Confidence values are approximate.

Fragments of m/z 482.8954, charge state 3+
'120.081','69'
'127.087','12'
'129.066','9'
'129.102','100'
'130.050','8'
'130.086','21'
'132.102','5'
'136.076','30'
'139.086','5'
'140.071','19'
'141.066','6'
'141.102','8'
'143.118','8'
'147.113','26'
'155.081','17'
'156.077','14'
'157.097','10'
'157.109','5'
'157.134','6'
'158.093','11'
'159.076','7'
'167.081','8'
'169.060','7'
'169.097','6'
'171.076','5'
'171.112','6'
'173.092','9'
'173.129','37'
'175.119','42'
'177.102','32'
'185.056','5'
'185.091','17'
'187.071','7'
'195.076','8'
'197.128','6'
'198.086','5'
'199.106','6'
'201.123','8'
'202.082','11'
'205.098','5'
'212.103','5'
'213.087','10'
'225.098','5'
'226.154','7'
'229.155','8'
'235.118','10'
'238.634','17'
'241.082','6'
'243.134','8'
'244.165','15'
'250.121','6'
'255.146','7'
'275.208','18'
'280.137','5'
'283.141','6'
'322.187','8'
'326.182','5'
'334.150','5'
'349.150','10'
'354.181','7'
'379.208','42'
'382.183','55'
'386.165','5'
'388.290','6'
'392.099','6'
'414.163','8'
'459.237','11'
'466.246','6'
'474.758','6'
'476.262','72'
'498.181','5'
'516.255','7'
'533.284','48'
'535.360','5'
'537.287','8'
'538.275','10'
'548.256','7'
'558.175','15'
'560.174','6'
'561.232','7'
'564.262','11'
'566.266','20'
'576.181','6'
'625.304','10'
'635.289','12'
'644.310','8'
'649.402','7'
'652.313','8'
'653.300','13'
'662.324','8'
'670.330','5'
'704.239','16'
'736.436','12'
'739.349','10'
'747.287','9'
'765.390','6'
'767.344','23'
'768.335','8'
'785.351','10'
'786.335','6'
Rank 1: EGGRPSSNEGPGFR
Conf.: 0.99
Also possible: none close
Modified residues: none | Formula: C59H91N21O22 | Precursor error: -0.3 ppm | Explained intensity: 38% | Source protein: Probable RNA-binding protein sce3 (ALT_3464, A0AAN4T9I1)
Ion assignments: 120.081 [immonium F], 157.109 [y1-H2O], 158.093 [y1-NH3], 159.076 [a2], 169.060 [b2-H2O], 175.119 [y1], 187.071 [b2], 212.103 [internal GPG], 238.634 [y4++], 322.187 [y2], 379.208 [y3], 382.183 [b4-H2O], 386.165 [internal PSSN], 459.237 [y4-NH3], 476.262 [y4], 516.255 [y5-NH3], 533.284 [y5], 566.266 [b6-H2O], 644.310 [y6-H2O], 653.300 [b7-H2O], 662.324 [y6], 767.344 [b8-H2O], 785.351 [b8]

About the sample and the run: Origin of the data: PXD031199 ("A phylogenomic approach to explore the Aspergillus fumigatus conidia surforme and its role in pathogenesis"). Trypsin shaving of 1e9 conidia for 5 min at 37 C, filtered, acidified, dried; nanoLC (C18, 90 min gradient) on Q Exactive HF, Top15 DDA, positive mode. Sample conditions: material: conidial surface peptides (trypsin shaving); medium: potato dextrose agar. Digest: trypsin. Instrument = Q Exactive HF.